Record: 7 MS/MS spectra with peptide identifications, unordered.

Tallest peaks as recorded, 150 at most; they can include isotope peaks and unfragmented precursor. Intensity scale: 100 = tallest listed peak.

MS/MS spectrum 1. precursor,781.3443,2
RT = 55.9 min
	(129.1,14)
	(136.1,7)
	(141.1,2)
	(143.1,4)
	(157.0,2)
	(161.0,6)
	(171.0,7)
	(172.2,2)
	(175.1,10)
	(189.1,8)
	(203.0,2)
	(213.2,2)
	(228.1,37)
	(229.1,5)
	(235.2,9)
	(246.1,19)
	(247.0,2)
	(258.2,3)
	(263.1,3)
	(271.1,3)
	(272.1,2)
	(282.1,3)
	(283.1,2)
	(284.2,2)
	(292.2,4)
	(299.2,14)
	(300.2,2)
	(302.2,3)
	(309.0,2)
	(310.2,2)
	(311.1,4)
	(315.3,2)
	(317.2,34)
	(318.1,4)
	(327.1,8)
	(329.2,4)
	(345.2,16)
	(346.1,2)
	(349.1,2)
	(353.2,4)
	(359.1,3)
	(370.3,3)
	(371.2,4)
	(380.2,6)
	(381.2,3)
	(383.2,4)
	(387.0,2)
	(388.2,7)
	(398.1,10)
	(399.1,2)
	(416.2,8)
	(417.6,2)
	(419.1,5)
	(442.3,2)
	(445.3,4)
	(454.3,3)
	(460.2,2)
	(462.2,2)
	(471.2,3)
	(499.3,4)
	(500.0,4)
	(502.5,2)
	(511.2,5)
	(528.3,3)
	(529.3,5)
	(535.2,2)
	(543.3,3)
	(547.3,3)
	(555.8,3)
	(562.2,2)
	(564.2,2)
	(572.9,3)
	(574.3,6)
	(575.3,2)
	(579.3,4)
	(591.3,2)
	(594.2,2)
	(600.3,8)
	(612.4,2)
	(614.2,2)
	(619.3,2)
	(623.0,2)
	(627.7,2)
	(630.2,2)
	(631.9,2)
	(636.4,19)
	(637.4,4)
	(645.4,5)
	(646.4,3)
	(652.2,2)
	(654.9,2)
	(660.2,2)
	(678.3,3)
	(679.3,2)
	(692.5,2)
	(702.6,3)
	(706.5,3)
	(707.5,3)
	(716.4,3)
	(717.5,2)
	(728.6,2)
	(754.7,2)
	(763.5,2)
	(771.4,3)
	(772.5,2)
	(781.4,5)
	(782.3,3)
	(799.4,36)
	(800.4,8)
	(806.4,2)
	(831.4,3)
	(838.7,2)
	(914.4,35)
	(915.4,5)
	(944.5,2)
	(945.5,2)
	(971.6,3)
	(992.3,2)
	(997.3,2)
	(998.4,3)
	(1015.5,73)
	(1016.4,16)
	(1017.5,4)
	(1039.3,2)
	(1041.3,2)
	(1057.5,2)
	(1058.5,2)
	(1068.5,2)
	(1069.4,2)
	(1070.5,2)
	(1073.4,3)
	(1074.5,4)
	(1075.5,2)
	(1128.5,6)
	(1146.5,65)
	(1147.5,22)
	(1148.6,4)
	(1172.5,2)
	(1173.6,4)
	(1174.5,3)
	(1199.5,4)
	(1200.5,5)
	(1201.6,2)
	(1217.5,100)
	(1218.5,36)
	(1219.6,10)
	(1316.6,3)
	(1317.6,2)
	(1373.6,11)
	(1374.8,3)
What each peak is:
y1+ +R	175.1
y4+ +C(+57.02)ML	579.3
y5+ +G	636.4
y6+ +Y	799.4
y7+ +D	914.4
y8+ +T	1015.5
y9+ +M	1146.5
y10+ +A	1217.5
y11+ +V	1316.6
y12+ +G	1373.6
b2+ +ST	189.1
b3+ +G	246.1
b4+ +V	345.2
b5+ +A	416.2
b6+ +M	547.3
y8-NH3+	998.4
y9-H2O+	1128.5
y10-H2O+	1199.5
y10-NH3+	1200.5
b2-H2O+	171.0
b3-H2O+	228.1
b4-H2O+	327.1
b5-H2O+	398.1
b6-H2O+	529.3
a4+	317.2
a5+	388.2
imm(Y)	136.1
b5-H2O+ isotope	399.1
y5+ isotope	637.4
y6+ isotope	800.4
y7+ isotope	915.4
y8+ isotope	1016.4
y9+ isotope	1147.5
y10-NH3+ isotope	1201.6
y10+ isotope	1218.5
y11+ isotope	1317.6
y12+ isotope	1374.8
First choice: STGVAMTDYGC(+57.02)MLR
Chance of being right: 99%
Modified residues: carbamidomethylation on C11 | Molecular formula: C63H104N18O22S3 | Explained intensity: 64%

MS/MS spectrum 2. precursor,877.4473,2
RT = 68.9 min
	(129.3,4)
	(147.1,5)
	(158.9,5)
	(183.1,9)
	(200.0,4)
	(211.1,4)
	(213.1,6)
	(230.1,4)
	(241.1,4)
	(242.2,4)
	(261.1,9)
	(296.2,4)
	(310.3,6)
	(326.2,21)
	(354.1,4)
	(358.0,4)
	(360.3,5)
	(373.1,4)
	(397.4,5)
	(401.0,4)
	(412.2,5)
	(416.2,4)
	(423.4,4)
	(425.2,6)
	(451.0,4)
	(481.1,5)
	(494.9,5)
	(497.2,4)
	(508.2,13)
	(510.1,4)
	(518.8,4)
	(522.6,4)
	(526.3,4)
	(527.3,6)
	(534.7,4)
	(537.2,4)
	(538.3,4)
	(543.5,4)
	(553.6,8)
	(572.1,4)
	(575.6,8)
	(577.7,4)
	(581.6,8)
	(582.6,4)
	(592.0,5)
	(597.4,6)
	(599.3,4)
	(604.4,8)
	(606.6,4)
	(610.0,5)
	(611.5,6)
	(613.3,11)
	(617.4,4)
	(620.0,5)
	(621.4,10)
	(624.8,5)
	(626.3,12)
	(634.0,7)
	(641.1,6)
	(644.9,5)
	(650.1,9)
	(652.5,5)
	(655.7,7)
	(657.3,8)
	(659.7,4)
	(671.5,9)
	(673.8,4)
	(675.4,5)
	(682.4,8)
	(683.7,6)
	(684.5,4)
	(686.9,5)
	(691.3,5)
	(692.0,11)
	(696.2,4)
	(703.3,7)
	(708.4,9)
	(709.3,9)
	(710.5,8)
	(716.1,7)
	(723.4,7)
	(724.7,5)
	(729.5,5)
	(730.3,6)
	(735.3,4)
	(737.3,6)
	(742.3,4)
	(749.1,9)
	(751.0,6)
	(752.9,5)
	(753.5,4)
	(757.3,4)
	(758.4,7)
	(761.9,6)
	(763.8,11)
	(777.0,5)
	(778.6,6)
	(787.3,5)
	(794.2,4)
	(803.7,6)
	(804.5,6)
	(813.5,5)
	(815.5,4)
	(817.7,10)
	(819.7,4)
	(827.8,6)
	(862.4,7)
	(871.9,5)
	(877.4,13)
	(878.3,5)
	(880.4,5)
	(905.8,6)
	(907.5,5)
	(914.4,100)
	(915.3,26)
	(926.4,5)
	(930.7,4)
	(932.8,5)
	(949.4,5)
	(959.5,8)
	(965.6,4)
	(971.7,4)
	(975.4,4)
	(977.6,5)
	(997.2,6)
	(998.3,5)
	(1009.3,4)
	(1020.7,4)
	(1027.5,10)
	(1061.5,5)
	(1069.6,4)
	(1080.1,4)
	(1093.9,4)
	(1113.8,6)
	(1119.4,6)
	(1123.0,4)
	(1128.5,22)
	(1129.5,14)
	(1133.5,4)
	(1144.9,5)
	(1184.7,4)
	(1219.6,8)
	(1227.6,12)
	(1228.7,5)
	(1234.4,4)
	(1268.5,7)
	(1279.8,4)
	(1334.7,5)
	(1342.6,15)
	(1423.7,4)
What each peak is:
y3+ +QGR	360.3
y5+ +WA	617.4
y8+ +PAE	914.4
y9+ +I	1027.5
y10+ +T	1128.5
y11+ +V	1227.6
y12+ +D	1342.6
b4+	412.2
b5+ +D	527.3
b6+ +V	626.3
y5-H2O+	599.3
b5-NH3+	510.1
y8+ isotope	915.3
y10+ isotope	1129.5
y11+ isotope	1228.7
First choice: SNPLDVTIPAEWAQGR
Chance of being right: 99%
Modified residues: none | Molecular formula: C77H120N22O25 | Explained intensity: 24%

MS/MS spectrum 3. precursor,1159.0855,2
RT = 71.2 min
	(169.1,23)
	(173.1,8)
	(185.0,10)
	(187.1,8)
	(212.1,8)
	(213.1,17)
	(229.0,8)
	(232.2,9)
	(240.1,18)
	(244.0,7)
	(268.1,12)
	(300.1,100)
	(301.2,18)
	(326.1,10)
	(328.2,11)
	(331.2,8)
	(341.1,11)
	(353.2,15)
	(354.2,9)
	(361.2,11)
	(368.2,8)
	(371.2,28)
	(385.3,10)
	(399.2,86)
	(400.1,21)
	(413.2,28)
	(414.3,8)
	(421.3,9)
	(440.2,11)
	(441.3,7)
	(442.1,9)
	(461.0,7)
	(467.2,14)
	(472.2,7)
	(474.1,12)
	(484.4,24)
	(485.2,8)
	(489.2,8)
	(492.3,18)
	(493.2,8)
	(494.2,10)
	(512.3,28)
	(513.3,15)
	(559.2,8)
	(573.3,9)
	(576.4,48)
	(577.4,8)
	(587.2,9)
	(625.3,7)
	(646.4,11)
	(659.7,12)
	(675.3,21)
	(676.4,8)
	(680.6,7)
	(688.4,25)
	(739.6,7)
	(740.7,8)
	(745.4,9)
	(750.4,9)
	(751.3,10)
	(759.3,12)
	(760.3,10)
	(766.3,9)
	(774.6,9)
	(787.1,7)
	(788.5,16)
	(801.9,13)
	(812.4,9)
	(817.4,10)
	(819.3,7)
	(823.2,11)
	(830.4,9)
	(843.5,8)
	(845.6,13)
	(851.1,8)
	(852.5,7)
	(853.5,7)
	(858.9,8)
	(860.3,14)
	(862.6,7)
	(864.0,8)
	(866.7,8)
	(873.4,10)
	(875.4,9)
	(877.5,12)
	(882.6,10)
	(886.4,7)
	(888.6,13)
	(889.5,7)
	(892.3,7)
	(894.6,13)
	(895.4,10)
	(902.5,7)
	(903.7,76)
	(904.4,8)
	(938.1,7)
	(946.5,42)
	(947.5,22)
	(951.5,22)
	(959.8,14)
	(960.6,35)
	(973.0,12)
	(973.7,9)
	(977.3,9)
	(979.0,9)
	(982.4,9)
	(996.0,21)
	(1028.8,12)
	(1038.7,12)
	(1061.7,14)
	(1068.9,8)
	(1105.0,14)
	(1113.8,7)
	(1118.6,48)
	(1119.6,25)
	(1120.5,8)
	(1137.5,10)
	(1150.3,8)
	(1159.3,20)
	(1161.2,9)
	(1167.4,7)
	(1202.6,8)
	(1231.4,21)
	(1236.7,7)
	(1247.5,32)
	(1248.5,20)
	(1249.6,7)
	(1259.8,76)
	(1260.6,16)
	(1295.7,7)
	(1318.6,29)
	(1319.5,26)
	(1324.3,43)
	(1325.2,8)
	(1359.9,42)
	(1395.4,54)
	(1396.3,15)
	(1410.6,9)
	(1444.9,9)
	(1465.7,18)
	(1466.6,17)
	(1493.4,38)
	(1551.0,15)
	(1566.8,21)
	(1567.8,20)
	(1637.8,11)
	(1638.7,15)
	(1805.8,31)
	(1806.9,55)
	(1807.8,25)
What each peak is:
y2+ +GR	232.2
y3+ +E	361.2
y4+ +Q	489.2
y5+ +S	576.4
y6+ +V	675.3
y7+ +L	788.5
y9+ +GT	946.5
y11+ +GD	1118.6
y12+ +E	1247.5
y13+ +A	1318.6
y14+ +F	1465.7
y15+ +T	1566.8
y16+ +A	1637.8
y16++	819.3
y18+ +PA	1805.8
y18++	903.7
b2+ +AD	187.1
b3+ +L	300.1
b4+ +V	399.2
b5+ +L	512.3
b7+ +PA	680.6
b9+ +AT	852.5
y4-NH3+	472.2
y5-NH3+	559.2
b2-H2O+	169.1
a4+	371.2
a5+	484.4
b4+ isotope	400.1
y5+ isotope	577.4
y6+ isotope	676.4
y9+ isotope	947.5
y11+ isotope	1119.6
y12+ isotope	1248.5
y13+ isotope	1319.5
y14+ isotope	1466.6
y15+ isotope	1567.8
First choice: ADLVLPAATFAEGDGTLVSQEGR
Chance of being right: 99%
Modified residues: none | Molecular formula: C100H161N27O36 | Explained intensity: 38%

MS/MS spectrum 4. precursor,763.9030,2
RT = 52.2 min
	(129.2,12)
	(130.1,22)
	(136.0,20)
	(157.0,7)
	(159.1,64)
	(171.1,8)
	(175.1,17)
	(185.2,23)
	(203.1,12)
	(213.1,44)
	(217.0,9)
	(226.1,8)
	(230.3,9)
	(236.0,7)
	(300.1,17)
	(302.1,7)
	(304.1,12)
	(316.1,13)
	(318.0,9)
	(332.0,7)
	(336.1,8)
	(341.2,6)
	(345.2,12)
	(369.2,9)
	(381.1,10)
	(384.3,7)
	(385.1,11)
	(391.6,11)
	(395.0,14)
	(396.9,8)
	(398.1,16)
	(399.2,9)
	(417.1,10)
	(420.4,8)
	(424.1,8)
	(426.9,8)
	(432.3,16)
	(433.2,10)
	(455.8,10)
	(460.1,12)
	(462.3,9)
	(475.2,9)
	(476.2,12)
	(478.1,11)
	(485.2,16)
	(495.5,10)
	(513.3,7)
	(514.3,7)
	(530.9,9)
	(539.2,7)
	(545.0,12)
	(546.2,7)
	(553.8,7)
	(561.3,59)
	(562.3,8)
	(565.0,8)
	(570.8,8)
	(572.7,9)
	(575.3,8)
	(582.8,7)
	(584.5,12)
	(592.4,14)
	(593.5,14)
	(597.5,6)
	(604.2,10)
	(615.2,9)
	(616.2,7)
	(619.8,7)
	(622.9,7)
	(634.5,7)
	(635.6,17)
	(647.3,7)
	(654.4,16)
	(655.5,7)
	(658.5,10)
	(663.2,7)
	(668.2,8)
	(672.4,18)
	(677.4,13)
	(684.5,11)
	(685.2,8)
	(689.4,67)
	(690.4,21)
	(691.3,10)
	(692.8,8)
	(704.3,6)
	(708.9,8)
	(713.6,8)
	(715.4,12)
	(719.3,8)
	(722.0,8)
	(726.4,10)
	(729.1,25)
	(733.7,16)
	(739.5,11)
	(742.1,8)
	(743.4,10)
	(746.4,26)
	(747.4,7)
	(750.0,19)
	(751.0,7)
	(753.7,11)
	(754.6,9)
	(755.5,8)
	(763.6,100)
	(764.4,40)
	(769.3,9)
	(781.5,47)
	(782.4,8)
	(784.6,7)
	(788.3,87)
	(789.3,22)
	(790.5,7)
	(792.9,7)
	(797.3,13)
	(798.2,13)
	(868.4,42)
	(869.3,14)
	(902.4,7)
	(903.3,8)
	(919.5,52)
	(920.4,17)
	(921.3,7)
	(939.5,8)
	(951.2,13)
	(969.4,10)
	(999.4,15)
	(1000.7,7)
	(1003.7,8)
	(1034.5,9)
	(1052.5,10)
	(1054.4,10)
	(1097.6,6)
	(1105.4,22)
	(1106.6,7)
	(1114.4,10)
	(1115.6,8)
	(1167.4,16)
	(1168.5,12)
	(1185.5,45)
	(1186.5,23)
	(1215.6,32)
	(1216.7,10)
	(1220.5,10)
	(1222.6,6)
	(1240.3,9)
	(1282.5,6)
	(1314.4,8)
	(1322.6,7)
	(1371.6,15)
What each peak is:
y1+ +R	175.1
y4+ +PQL	513.3
y6+ +GN	684.5
y7+ +P	781.5
y8+ +S	868.4
y9+ +M	999.4
y10+ +D	1114.4
y11+ +T	1215.6
y12+ +V	1314.4
b2+ +LV	213.1
b7+	746.4
y1-H2O+	157.0
y10-NH3+	1097.6
b12-NH3+	1222.6
a2+	185.2
b7+ isotope	747.4
y7+ isotope	782.4
y8+ isotope	869.3
y11+ isotope	1216.7
First choice: LVVTDMSPGNPQLR
Chance of being right: 90%
Modified residues: none | Molecular formula: C65H111N19O21S | Explained intensity: 16%

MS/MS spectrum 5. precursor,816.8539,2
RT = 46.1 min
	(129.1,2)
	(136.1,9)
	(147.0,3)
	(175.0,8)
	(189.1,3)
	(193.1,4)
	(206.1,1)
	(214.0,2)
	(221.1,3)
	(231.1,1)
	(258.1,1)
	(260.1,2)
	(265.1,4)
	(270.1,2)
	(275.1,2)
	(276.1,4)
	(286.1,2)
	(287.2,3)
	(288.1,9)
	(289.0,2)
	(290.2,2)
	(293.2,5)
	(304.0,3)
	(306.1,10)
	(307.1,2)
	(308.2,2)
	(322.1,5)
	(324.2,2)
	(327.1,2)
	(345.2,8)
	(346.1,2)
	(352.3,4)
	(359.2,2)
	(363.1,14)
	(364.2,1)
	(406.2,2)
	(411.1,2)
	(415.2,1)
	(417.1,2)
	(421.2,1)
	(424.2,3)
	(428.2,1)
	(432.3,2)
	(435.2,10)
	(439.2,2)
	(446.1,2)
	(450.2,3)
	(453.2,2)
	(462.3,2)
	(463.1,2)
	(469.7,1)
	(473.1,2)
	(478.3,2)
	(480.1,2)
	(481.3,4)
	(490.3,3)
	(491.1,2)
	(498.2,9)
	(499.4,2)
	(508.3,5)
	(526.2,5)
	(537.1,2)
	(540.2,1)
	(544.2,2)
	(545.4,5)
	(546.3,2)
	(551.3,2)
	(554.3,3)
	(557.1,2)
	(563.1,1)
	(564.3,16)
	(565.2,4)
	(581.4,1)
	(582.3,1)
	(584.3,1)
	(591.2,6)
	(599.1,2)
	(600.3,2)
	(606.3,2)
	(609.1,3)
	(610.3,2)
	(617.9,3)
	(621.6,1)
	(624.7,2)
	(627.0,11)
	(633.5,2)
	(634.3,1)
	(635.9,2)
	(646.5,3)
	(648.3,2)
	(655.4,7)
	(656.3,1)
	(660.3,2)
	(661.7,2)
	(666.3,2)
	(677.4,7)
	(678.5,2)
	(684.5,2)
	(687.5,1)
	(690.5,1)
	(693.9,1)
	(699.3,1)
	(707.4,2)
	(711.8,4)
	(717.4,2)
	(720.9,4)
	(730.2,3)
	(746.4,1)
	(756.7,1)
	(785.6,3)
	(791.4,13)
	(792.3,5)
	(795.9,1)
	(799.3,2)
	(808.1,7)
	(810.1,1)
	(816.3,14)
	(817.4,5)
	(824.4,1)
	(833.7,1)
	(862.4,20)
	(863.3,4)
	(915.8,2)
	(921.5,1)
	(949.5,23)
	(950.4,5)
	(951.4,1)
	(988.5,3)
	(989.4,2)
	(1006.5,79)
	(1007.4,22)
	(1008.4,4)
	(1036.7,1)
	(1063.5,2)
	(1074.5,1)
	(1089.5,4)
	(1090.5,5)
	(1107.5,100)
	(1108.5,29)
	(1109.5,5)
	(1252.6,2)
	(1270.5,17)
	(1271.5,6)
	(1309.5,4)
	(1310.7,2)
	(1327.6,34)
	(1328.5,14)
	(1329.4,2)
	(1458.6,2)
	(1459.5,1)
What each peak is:
y6+	791.4
y7+ +A	862.4
y8+ +S	949.5
y9+ +G	1006.5
y10+ +T	1107.5
y10++	554.3
y11+ +Y	1270.5
y11++	635.9
y12+ +G	1327.6
b4+	363.1
b5+ +Y	526.2
y9-H2O+	988.5
y10-H2O+	1089.5
y10-NH3+	1090.5
y11-H2O++	627.0
b3-H2O+	288.1
b4-H2O+	345.2
b5-H2O+	508.3
b6-H2O+	609.1
b7-H2O+	666.3
a2+	147.0
a5+	498.2
b2+ or y1+	175.0
b3+ or y2+	306.1
imm(Y)	136.1
b4+ isotope	364.2
y6+ isotope	792.3
y7+ isotope	863.3
y8+ isotope	950.4
y9+ isotope	1007.4
y10+ isotope	1108.5
y11+ isotope	1271.5
y12+ isotope	1328.5
First choice: SSMGYTGSADIEQMR
Chance of being right: 98%
Modified residues: none | Molecular formula: C65H105N19O26S2 | Explained intensity: 61%

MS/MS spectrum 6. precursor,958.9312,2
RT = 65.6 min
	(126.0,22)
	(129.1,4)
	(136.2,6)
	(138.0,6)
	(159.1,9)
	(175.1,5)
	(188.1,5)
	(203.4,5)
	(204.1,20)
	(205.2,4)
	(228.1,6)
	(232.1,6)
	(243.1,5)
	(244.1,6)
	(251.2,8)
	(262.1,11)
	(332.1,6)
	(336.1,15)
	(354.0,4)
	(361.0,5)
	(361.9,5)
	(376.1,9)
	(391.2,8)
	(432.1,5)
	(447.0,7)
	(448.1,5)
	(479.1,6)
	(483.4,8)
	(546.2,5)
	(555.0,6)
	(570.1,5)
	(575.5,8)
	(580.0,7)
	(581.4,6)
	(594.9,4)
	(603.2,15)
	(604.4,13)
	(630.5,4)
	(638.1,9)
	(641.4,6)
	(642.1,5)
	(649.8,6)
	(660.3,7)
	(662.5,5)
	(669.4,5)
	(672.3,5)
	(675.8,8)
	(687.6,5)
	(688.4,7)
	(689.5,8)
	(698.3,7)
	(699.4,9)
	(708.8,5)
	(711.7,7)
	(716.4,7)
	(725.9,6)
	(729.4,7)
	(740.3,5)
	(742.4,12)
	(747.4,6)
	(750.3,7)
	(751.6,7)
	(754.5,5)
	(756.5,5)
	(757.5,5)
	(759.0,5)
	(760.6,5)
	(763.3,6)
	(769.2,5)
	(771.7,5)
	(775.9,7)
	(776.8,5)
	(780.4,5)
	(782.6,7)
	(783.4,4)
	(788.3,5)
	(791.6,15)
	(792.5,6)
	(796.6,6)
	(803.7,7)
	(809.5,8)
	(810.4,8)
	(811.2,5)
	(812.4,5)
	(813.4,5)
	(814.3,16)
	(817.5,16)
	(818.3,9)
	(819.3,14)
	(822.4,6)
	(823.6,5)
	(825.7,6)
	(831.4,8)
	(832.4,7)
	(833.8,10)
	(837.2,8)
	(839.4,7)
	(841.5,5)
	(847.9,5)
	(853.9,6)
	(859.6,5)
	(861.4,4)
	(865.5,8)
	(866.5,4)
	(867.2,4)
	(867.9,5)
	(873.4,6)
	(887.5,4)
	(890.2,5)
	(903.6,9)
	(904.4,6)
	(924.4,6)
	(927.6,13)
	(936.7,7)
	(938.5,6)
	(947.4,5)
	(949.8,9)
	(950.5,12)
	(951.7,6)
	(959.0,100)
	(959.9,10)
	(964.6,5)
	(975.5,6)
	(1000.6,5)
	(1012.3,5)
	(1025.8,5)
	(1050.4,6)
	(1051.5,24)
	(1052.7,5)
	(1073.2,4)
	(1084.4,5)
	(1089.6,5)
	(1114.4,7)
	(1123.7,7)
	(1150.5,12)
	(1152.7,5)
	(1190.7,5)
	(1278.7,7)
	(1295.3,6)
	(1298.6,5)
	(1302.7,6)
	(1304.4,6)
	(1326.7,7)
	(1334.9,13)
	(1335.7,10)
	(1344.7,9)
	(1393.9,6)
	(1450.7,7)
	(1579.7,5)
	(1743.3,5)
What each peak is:
y4+	479.1
y7+ +LET	822.4
y8+ +Q	950.5
y9+ +T	1051.5
y10+ +V	1150.5
y11+ +Q	1278.7
y13+ +GD	1450.7
y13++	725.9
y14++ +M	791.6
b3+ +MFG	336.1
y1-H2O+	129.1
y2-H2O+	243.1
y2-NH3+	244.1
b7-NH3+	750.3
a2+	251.2
prec-H2O++	949.8
y9+ isotope	1052.7
First choice: MFGMGDQVTQLETSMNK
Chance of being right: 99%
Modified residues: none | Molecular formula: C79H129N21O28S3 | Explained intensity: 13%

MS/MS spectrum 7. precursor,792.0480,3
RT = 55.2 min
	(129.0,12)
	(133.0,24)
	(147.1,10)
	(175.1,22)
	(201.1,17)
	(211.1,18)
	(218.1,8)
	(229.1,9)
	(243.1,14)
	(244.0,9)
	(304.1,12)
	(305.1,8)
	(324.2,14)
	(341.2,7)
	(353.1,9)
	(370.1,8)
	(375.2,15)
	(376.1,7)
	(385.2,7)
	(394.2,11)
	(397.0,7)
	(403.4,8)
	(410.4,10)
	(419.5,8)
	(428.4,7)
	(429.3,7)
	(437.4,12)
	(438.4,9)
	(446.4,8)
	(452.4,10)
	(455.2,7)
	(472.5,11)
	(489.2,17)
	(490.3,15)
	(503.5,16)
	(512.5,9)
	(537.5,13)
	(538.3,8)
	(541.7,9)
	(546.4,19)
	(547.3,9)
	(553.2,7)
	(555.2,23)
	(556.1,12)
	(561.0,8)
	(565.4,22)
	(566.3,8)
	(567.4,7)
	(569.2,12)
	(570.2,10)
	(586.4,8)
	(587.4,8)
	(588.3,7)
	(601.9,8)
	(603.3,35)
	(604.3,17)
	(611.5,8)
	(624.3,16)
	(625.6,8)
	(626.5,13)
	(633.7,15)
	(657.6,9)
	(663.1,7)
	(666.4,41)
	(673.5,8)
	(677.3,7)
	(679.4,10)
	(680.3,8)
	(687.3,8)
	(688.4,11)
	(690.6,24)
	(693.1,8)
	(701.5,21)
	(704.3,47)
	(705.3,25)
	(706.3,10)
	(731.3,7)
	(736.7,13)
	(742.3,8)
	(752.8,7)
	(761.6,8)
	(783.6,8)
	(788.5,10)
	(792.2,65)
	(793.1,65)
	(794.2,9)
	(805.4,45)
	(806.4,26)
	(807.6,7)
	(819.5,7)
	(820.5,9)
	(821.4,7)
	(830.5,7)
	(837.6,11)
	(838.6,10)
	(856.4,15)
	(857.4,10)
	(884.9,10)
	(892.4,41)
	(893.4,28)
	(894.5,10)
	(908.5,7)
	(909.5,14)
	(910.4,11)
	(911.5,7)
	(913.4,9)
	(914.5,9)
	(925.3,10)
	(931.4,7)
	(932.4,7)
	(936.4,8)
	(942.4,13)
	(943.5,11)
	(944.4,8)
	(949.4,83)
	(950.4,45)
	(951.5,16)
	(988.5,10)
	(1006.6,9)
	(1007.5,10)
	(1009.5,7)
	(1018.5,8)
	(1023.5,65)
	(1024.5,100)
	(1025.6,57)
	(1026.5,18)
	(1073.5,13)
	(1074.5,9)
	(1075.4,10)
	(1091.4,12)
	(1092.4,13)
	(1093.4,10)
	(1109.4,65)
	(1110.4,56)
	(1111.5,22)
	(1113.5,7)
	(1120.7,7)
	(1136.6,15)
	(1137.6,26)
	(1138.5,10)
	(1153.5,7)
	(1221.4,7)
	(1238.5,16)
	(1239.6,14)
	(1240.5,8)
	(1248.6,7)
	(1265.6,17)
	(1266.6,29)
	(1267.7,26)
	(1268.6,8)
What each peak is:
y1+ +R	175.1
y2+ +E	304.1
y3+ +A	375.2
y4+ +N	489.2
y5+ +N	603.3
y6+ +T	704.3
y7+ +T	805.4
y7++	403.4
y8+ +S	892.4
y9+ +G	949.4
y10+ +C(+57.02)	1109.4
y11+ +E	1238.5
b2+ +IP	211.1
b3+ +L	324.2
b4+ +I	437.4
b5+ +Q	565.4
b6+ +N	679.4
b8+ +GT	837.6
b9+ +A	908.5
b10+ +D	1023.5
b11+ +L	1136.6
b12+ +E	1265.6
y5-NH3+	586.4
y9-H2O+	931.4
y10-NH3+	1092.4
b8-H2O+	819.5
b12-NH3+	1248.6
y10-H2O+ or b21-H2O++	1091.4
b5+ isotope	566.3
y5+ isotope	604.3
y6+ isotope	705.3
y7+ isotope	806.4
y8+ isotope	893.4
y9+ isotope	950.4
y10-NH3+ isotope	1093.4
y10+ isotope	1110.4
y11+ isotope	1239.6
First choice: IPLIQNGTADLEC(+57.02)GSTTNNAER
Chance of being right: 99%
Modified residues: carbamidomethylation on C13 | Molecular formula: C96H160N30O38S | Explained intensity: 37%

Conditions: The proteins were cleaved with trypsin. Measured on Orbitrap Fusion (HCD). Low-resolution MS/MS; allow 0.5 m/z on fragment masses.